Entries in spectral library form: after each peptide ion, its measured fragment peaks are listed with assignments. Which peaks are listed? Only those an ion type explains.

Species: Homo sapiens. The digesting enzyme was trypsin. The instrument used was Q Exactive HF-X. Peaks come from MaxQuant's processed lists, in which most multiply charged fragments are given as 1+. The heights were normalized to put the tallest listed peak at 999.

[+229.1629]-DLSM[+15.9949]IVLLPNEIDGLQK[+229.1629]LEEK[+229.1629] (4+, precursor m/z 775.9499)
```
184.108 <28> <internal-PN-CO>
212.103 <154> <internal-PN>
230.170 <232> <whole tag>
244.093 <41> <internal-NE>
341.146 <248> <internal-PNE>
345.197 <24> <b1>
376.276 <153> <y1>
454.230 <55> <internal-LPNE>
458.281 <55> <b2>
505.319 <100> <y2>
527.303 <100> <b3-H2O>
545.314 <82> <b3>
569.257 <44> <internal-PNEID>
628.351 <79> <b4-CH4SO>
634.362 <87> <y3>
674.339 <355> <b4-H2O>
692.350 <770> <b4>
741.436 <99> <b5-CH4SO>
747.449 <90> <y4>
805.434 <764> <b5>
840.504 <134> <b6-CH4SO>
876.507 <77> <a6>
904.502 <554> <b6>
953.589 <95> <b7-CH4SO>
1017.587 <269> <b7>
1104.705 <99> <y5>
1130.671 <51> <b8>
1215.739 <36> <y6-NH3>
1232.764 <122> <y6>
1345.848 <40> <y7>
1402.869 <693> <y8>
1499.877 <30> <y9-H2O>
1517.896 <360> <y9>
1630.981 <173> <y10>
1742.013 <47> <y11-H2O>
1760.023 <145> <y11>
1857.040 <36> <y12-NH3>
1874.066 <157> <y12>
1953.098 <113> <y13-H2O>
1971.119 <999> <y13>
2084.202 <84> <y14>
2197.290 <42> <y15>
```
Posterior probability: 0.99

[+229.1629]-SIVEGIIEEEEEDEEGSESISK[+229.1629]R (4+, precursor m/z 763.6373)
```
102.055 <162> <Imm-E>
175.119 <136> <y1>
215.139 <74> <internal-IE-CO>
230.170 <322> <whole tag>
231.098 <88> <internal-EE-CO>
241.082 <239> <internal-EE-H2O>
243.134 <141> <internal-IE>
245.077 <59> <internal-ED>
259.093 <201> <internal-EE>
317.202 <52> <b1>
370.124 <72> <internal-EEE-H2O>
388.135 <37> <internal-EEE>
430.286 <149> <b2>
529.355 <175> <b3>
602.383 <36> <y3-NH3>
619.409 <44> <y3>
658.397 <201> <b4>
715.419 <999> <b5>
800.509 <191> <a6>
819.525 <141> <y5>
828.503 <793> <b6>
930.565 <57> <y6-H2O>
941.587 <169> <b7>
1070.631 <75> <b8>
1092.621 <366> <y8>
1203.652 <52> <y9-H2O>
1221.663 <235> <y9>
1332.695 <99> <y10-H2O>
1350.707 <405> <y10>
1465.733 <317> <y11>
1576.762 <84> <y12-H2O>
1594.777 <319> <y12>
1705.807 <125> <y13-H2O>
1723.818 <280> <y13>
1834.849 <99> <y14-H2O>
1852.862 <233> <y14>
1963.891 <100> <y15-H2O>
1981.903 <174> <y15>
2092.937 <116> <y16-H2O>
2110.947 <172> <y16>
2224.034 <53> <y17>
```
Posterior probability: 0.99